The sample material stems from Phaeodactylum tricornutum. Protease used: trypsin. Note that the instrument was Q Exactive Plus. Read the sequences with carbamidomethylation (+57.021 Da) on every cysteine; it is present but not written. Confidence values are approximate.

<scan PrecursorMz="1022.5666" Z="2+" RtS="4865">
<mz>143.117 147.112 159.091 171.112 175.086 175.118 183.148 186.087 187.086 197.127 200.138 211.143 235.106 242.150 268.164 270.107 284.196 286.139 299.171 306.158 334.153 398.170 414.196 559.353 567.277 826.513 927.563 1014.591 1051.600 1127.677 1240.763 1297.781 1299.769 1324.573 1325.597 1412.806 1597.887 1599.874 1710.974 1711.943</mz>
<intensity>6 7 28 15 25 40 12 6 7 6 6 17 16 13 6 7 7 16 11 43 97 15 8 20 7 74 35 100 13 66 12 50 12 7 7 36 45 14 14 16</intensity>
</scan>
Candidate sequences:
1. FWIGQDGLLSTPAVSAIIR (0.99)
Molecular formula: C95H150N24O26
Precursor error: +1.6 ppm
Intensity explained: 78%
Taxon: Phaeodactylum tricornutum
Stretches of unproven order: F1-W2, G4-Q5, P12-V14, S15-I18
What each peak is:
175.12  y1
559.35  y5
826.51  y8
927.56  y9
1014.59  y10
1127.68  y11
1240.76  y12
1297.78  y13
1412.81  y14
1597.89  y16
1710.97  y17
334.15  b2
306.16  a2
143.12  internal-IG-CO
171.11  internal-IG
186.09  internal-GQ
268.16  internal-PAV
284.20  internal-GLL
286.14  internal-DGL
299.17  internal-IGQ
414.20  internal-IGQD
159.09  imm(W)